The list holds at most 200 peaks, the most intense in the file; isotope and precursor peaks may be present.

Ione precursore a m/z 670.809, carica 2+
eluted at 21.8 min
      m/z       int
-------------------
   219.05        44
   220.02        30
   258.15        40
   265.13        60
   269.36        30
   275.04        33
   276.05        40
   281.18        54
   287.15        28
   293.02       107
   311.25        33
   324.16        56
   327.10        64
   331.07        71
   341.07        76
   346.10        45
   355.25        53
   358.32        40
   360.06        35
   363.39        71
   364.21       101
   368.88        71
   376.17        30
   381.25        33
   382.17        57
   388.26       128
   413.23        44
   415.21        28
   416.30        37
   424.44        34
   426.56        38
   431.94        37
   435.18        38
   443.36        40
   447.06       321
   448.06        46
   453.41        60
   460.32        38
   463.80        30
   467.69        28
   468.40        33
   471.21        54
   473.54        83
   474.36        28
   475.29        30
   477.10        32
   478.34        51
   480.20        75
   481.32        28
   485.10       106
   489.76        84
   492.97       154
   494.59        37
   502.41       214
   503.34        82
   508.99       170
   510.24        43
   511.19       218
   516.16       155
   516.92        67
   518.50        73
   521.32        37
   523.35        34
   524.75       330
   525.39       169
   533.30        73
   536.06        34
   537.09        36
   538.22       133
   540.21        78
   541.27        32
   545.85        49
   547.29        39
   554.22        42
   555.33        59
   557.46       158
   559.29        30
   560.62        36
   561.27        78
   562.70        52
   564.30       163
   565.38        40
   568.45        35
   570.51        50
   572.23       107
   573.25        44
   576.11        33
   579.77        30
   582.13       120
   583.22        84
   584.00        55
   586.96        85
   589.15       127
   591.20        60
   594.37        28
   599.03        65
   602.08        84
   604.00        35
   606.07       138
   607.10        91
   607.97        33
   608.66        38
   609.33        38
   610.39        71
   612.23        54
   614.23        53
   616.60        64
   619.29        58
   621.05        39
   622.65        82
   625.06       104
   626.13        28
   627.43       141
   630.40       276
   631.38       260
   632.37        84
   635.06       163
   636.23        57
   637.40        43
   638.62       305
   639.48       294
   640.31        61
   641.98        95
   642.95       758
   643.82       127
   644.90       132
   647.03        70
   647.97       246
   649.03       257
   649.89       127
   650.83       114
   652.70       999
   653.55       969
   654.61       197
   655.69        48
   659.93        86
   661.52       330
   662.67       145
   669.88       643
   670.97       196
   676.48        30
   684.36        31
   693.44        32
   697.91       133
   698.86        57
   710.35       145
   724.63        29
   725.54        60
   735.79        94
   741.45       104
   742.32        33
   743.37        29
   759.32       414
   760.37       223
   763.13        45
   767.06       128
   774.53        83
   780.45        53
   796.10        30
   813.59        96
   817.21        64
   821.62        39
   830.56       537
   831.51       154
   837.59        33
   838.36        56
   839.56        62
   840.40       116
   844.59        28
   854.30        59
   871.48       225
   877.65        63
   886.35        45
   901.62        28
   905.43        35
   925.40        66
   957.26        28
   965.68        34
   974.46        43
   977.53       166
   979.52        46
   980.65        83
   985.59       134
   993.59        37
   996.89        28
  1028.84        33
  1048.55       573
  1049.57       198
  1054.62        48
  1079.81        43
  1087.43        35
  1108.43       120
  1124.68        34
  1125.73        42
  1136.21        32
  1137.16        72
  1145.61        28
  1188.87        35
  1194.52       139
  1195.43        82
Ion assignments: y9 at 1048.55 | y7 at 830.56 | y6 at 759.32 | prec-H2O 2+ at 661.52 | y9 2+ at 524.75 | y6 M+1 at 760.37 | b4 at 511.19 | y4 at 502.41 | y9 M+1 at 1049.57 | y8 at 977.53 | b5-H2O at 564.30 | y7 M+1 at 831.51 | b6 at 710.35 | b10 at 1194.52 | y3 at 388.26 | b5 at 582.13 | b2 at 293.02 | y6-H2O at 741.45 | b3 at 364.21 | y4 M+1 at 503.34 | b10 M+1 at 1195.43 | a2 at 265.13 | b5-H2O M+1 at 565.38
Candidate: YEAM[Oxidation]AQENLQK [0.99]
Molecular formula: C56H89N15O21S
Calculated mass: 1339.6078 Da
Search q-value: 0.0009
Observed mass: 1339.603 Da
Order not fixed by the main ion series: Y1-E2, L9-Q10

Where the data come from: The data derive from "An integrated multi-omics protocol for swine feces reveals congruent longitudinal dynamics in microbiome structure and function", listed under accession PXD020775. The sample was obtained from Sus scrofa domesticus. Proteolytic enzyme: trypsin. Spectra from LTQ Orbitrap Velos, fragmentation method CID. Fragment tolerance: 0.5 m/z.